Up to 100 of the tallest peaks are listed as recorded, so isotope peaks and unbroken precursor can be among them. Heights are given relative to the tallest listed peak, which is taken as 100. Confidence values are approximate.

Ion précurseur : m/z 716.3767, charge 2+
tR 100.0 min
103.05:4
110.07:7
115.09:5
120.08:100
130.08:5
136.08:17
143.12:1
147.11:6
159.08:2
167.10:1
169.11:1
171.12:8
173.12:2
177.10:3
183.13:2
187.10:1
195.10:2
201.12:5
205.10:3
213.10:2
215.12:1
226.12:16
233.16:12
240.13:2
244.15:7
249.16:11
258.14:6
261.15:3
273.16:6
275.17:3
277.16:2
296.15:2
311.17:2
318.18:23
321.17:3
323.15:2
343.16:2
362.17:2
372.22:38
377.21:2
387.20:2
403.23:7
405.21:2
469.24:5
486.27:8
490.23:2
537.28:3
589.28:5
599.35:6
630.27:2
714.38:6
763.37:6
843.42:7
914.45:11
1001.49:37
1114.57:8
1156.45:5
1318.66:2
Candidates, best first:
- LGFISAEDLNPQK (99%)
PTMs: none
Chemical formula: C64H102N16O21
Error: -1.2 ppm
Backbone bonds with an ion: 11 of 12
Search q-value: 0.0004
Measured neutral mass: 1430.739 Da
Residues whose order the peaks leave open: G2-F3
Peak identities: y1 (147.11), y2 (275.17), y3 (372.22), y4 (486.27), y5 (599.35), y6 (714.38), y7 (843.42), y8 (914.45), y9 (1001.49), y10 (1114.57), y12 (1318.66), b3 (318.18), y2-NH3 (258.14), y4-NH3 (469.24), a2 (143.12), internal-SA (159.08), internal-IS (201.12), internal-PQ (226.12), internal-DLN (343.16), internal-GFIS (405.21), immonium F (120.08)

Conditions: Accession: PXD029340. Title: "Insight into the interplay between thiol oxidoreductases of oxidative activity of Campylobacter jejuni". The sample was obtained from Campylobacter jejuni subsp. jejuni 81116. Digestion: trypsin. Spectrometer: Q Exactive.